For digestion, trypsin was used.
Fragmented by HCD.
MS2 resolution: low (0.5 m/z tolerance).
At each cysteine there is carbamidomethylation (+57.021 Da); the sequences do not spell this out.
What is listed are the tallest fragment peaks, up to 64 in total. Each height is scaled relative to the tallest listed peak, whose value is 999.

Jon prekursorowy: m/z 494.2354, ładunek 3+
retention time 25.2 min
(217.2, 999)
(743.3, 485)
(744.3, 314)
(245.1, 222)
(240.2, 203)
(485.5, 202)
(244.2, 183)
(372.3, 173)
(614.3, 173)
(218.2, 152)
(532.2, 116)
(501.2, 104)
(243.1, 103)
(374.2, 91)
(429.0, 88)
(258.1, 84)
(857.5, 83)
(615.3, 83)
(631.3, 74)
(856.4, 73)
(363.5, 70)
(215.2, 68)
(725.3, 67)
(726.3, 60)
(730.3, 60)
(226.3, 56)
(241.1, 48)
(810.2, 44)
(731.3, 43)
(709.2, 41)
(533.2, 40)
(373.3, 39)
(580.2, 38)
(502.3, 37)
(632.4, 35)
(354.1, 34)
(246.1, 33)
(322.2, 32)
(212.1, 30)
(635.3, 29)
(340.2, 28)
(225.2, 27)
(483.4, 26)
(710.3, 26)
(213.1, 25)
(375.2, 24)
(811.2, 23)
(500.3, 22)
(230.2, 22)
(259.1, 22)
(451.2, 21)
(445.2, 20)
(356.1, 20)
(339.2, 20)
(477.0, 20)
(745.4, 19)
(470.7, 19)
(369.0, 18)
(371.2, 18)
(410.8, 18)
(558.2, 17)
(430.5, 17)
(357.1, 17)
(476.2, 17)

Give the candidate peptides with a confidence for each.
EKGDQITEEEFR (confident)

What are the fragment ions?
| m/z | ion |
|---|---|
| 230.2 | a2 |
| 240.2 | b2-H2O |
| 258.1 | b2 |
| 322.2 | y2 |
| 709.2 | y5 |
| 810.2 | y6 |
| 811.2 | y6 isotope |

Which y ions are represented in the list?
y2, y5 and y6.

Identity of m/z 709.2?
The identity of the m/z 709.2 peak is y5: the last 5 residues (EEEFR), charge 1+.